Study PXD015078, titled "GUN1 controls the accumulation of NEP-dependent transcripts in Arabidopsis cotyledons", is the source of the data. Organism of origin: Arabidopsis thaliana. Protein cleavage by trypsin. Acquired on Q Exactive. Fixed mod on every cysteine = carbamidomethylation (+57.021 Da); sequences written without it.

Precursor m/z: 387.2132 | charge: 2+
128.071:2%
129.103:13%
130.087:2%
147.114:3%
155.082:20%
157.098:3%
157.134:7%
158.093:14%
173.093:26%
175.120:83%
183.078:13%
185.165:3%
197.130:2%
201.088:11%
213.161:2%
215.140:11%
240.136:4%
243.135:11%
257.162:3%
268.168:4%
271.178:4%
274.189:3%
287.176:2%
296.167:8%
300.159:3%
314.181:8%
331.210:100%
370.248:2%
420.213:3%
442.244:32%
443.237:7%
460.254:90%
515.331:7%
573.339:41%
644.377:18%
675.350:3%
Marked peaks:
m/z 175.120: y1
m/z 274.189: y2
m/z 331.210: y3
m/z 460.254: y4
m/z 573.339: y5
m/z 287.176: y5^2+
m/z 644.377: y6
m/z 201.088: b2
m/z 158.093: y1-17
m/z 257.162: y2-17
m/z 314.181: y3-17
m/z 442.244: y4-18
m/z 183.078: b2-18
m/z 173.093: a2
m/z 129.103: int. GV-28
m/z 157.098: int. GV
m/z 215.140: int. LE-28
m/z 243.135: int. LE
m/z 300.159: int. LEG
Assignment: EALEGVR, 99%
Modified residues: none | Molecular formula: C32H56N10O12 | Mass error: +5.1 ppm | Intensity explained: 85% | Cleavages seen: 6 of 6 | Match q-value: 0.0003